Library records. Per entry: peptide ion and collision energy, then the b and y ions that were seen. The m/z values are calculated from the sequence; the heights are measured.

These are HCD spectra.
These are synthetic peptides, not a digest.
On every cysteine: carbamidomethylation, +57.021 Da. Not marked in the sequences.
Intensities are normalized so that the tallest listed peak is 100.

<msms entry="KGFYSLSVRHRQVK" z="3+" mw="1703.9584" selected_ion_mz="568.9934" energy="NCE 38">
<mass_to_charge>147.113 186.124 530.341 605.362 667.400 686.894 696.372 760.428 779.934 788.939</mass_to_charge>
<relInt>20 7 2 12 6 21 12 25 8 100</relInt>
<annotation>"y1" "b2" "y4" "y10²⁺" "y5" "y11²⁺" "b6" "y12²⁺" "b13²⁺" "y13²⁺"</annotation>
</msms>

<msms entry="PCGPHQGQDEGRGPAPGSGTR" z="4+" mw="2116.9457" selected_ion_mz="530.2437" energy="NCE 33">
<mass_to_charge>175.119 258.091 275.116 287.651 315.112 333.188 339.145 367.656 412.165 431.685 440.523 459.530 477.242 478.257 489.198 491.881 506.768 515.560 523.917 549.224 553.720 569.603 571.289 574.294 601.954 620.961 628.803 645.331 674.305 688.792 692.832 721.343 734.304 742.384 772.837 785.372 799.406 853.901</mass_to_charge>
<relInt>10 12 13 26 6 3 28 8 3 7 3 2 14 4 7 1 21 8 4 35 2 24 33 25 14 39 39 2 100 2 16 95 2 2 13 32 6 6</relInt>
<annotation>"y1" "b2" "b5²⁺" "y6²⁺" "b3" "y3" "b6²⁺" "b7²⁺" "b4" "b8²⁺" "b12³⁺" "b13³⁺" "y5" "y10²⁺" "b9²⁺" "b14³⁺" "y11²⁺" "b15³⁺" "y16³⁺" "b5" "b10²⁺" "y17³⁺" "y12²⁺" "y6" "y18³⁺" "y19³⁺" "y13²⁺" "y7" "y20³⁺" "b13²⁺" "y14²⁺" "y15²⁺" "b7" "y8" "b15²⁺" "y16²⁺" "y9" "y17²⁺"</annotation>
</msms>

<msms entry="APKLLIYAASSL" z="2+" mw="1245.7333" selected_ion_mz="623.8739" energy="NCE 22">
<mass_to_charge>132.102 169.097 219.134 297.192 306.166 377.203 400.257 410.276 435.776 448.240 471.295 514.811 523.360 558.327 588.355 611.304 636.444 724.388 799.508 837.472 870.545 941.582 950.556 1028.614 1078.651 1115.646</mass_to_charge>
<relInt>16 3 85 10 50 26 3 8 21 34 40 32 42 28 13 74 97 24 64 4 67 100 6 85 7 13</relInt>
<annotation>"y1" "b2" "y2" "b3" "y3" "y4" "b7²⁺" "b4" "b8²⁺" "y5" "b9²⁺" "b10²⁺" "b5" "b11²⁺" "y11²⁺" "y6" "b6" "y7" "b7" "y8" "b8" "b9" "y9" "b10" "y10" "b11"</annotation>
</msms>

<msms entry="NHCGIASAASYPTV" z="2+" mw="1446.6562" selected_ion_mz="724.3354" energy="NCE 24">
<mass_to_charge>110.071 118.086 219.134 252.109 316.187 370.661 406.179 412.140 441.698 469.161 479.250 485.214 566.282 566.746 582.245 615.272 637.319 653.282 665.796 667.314 708.356 740.314 795.388 811.352 866.425 882.389 969.421 1132.484 1196.562</mass_to_charge>
<relInt>1 1 5 2 100 1 1 1 2 1 9 2 1 2 4 2 1 4 2 1 1 2 1 4 1 12 11 39 1</relInt>
<annotation>"immonium H" "y1" "y2" "b2" "y3" "b7²⁺" "b8²⁺" "b3" "b9²⁺" "b4" "y4" "b10²⁺" "y5" "b11²⁺" "b5" "b12²⁺" "y6" "b6" "b13²⁺" "y13²⁺" "y7" "b7" "y8" "b8" "y9" "b9" "b10" "b11" "y12"</annotation>
</msms>

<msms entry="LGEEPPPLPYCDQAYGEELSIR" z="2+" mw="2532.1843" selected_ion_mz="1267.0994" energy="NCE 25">
<mass_to_charge>171.113 175.119 288.203 300.155 375.235 429.198 488.319 526.251 617.362 623.304 803.426 833.440 955.951 966.489 1004.478 1037.526 1053.004 1093.556 1117.525 1165.585 1253.587 1280.612 1368.614 1440.642 1700.758 1730.773 1813.843 1910.895</mass_to_charge>
<relInt>1 2 1 1 2 1 1 4 1 2 2 13 2 1 7 2 100 1 2 3 1 1 1 1 13 1 1 2</relInt>
<annotation>"b2" "y1" "y2" "b3" "y3" "b4" "y4" "b5" "y5" "b6" "y7" "b8" "y16²⁺" "y8" "y17²⁺" "y9" "y18²⁺" "b10" "y19²⁺" "y10" "b11" "y11" "b12" "y12" "y14" "b15" "y15" "y16"</annotation>
</msms>

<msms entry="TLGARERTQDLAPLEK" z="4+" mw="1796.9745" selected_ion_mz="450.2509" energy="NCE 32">
<mass_to_charge>147.113 215.139 243.650 276.155 376.863 389.239 392.725 486.292 528.622 557.329 564.791 566.316 621.333 628.341 656.852 705.378 728.399 761.920</mass_to_charge>
<relInt>100 15 11 18 4 6 3 34 70 6 94 41 17 6 14 14 7 6</relInt>
<annotation>"y1" "b2" "y4²⁺" "y2" "b10³⁺" "y3" "b7²⁺" "y4" "y14³⁺" "y5" "b10²⁺" "y15³⁺" "b11²⁺" "b6" "b12²⁺" "b13²⁺" "y12²⁺" "b14²⁺"</annotation>
</msms>